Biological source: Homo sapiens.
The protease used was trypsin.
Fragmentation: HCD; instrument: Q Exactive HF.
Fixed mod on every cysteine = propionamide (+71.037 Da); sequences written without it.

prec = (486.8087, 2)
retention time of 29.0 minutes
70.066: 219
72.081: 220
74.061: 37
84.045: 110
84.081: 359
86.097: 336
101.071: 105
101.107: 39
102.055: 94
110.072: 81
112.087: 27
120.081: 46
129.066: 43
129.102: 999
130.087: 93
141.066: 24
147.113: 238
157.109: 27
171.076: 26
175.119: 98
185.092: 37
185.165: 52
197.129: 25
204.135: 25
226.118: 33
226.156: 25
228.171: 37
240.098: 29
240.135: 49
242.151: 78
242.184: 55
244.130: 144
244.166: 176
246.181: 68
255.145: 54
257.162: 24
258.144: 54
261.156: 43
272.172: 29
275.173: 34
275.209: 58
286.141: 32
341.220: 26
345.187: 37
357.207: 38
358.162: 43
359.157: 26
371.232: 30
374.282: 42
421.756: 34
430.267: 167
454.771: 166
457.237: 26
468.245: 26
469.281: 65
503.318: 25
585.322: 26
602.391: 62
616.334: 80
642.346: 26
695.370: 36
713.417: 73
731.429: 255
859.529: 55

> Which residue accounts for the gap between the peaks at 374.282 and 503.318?
The two peaks differ by 129.036; this matches glutamate (E), residue mass 129.043.

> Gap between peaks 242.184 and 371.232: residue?
The spacing of 129.048 matches glutamate (E), whose residue mass is 129.043.

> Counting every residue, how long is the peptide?
It contains 8 residues.

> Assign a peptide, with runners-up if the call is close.
IKEVEVKK (very high, 99%)

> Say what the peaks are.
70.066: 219 [?]
72.081: 220 [V immonium]
74.061: 37 [?]
84.045: 110 [E-H2O immonium]
84.081: 359 [K-NH3 immonium]
86.097: 336 [L/I immonium]
101.071: 105 [?]
101.107: 39 [K immonium]
102.055: 94 [E immonium]
110.072: 81 [?]
112.087: 27 [?]
120.081: 46 [?]
129.066: 43 [?]
129.102: 999 [y1-H2O]
130.087: 93 [y1-NH3]
141.066: 24 [?]
147.113: 238 [y1]
157.109: 27 [?]
171.076: 26 [?]
175.119: 98 [?]
185.092: 37 [?]
185.165: 52 [?]
197.129: 25 [?]
204.135: 25 [?]
226.118: 33 [?]
226.156: 25 [?]
228.171: 37 [?]
240.098: 29 [?]
240.135: 49 [?]
242.151: 78 [?]
242.184: 55 [b2]
244.130: 144 [?]
244.166: 176 [?]
246.181: 68 [?]
255.145: 54 [?]
257.162: 24 [?]
258.144: 54 [?]
261.156: 43 [?]
272.172: 29 [?]
275.173: 34 [?]
275.209: 58 [y2]
286.141: 32 [?]
341.220: 26 [?]
345.187: 37 [?]
357.207: 38 [y6-H2O(2+)]
358.162: 43 [int EVE]
359.157: 26 [?]
371.232: 30 [b3]
374.282: 42 [y3]
421.756: 34 [y7-NH3(2+)]
430.267: 167 [y7(2+)]
454.771: 166 [?]
457.237: 26 [?]
468.245: 26 [?]
469.281: 65 [?]
503.318: 25 [y4]
585.322: 26 [?]
602.391: 62 [y5]
616.334: 80 [?]
642.346: 26 [?]
695.370: 36 [?]
713.417: 73 [y6-H2O]
731.429: 255 [y6]
859.529: 55 [y7]

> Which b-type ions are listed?
b2 and b3.

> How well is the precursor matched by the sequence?
Theoretical m/z = 486.8080, thus error = +1.4 ppm.

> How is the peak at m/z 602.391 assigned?
The ion observed at m/z 602.391 is y5. It represents the last 5 residues (VEVKK), charge 1+.